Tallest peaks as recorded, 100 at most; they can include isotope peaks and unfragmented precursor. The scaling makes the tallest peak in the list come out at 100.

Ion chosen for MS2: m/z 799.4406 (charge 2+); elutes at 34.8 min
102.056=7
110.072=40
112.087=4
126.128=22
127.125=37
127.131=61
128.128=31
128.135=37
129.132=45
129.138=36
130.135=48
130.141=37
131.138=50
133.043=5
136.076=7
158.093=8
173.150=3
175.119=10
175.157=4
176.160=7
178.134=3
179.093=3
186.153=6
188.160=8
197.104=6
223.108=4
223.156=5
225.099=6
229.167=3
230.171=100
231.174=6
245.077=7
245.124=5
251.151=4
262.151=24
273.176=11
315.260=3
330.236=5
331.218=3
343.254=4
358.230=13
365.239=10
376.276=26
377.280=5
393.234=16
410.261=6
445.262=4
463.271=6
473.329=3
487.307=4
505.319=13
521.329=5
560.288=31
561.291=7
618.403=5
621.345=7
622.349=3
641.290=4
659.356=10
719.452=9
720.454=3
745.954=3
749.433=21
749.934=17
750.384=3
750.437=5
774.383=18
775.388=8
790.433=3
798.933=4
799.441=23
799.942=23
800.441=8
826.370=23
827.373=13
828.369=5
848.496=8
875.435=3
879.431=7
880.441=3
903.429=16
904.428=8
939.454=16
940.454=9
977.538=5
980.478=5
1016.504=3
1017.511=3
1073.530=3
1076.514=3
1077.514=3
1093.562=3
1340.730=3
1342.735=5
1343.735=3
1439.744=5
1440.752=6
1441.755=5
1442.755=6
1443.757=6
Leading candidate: (+229.16)-YK(+100.02)EETIEK(+229.16) - 0.90
Modifications: a TMT 6/10/11-plex tag on the N-terminus, succinylation on K2 and a TMT 6/10/11-plex tag on K8 | Molecular formula: C66[13C]8H118N12[15N]2O24 | Calculated mass: 1596.8652 Da | Explained intensity: 59% | Backbone bonds with an ion: 7 of 7 | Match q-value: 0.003 | Residues whose order the peaks leave open: none
Ion assignments: 230.171 whole tag, 127.131 reporter, 131.138 reporter, 130.135 reporter, 129.132 reporter, 130.141 reporter, 127.125 reporter, 128.135 reporter, 129.138 reporter, 128.128 reporter, 376.276 y1, 799.942 parent 2+ isotope, 799.441 parent 2+, 126.128 reporter, 393.234 b1, 505.319 y2, 365.239 a1, 719.452 y4, 800.441 parent 2+ 2nd isotope, 848.496 y5, 621.345 b2, 102.056 immonium E, 879.431 b4, 136.076 immonium Y, 231.174 whole tag isotope, 618.403 y3, 980.478 b5, 977.538 y6, 377.280 y1 isotope, 487.307 y2-H2O, 1093.562 b6, 880.441 b4 isotope, 790.433 parent-H2O 2+, 720.454 y4 isotope, 750.384 b3, 622.349 b2 isotope

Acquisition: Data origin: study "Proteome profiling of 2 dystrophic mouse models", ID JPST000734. Source species: Mus musculus. Sample conditions: strain: C57BL/6 background; material: tibialis anterior muscle; health: mixed: healthy and Duchenne muscular dystrophy models; time: 80 weeks of age; multiplexed genotypes: wild type, mdx, mdx52 (3 mice each); fraction: IEF fraction 27. Cleaved with trypsin. Instrument: Q Exactive; fragmentation: HCD.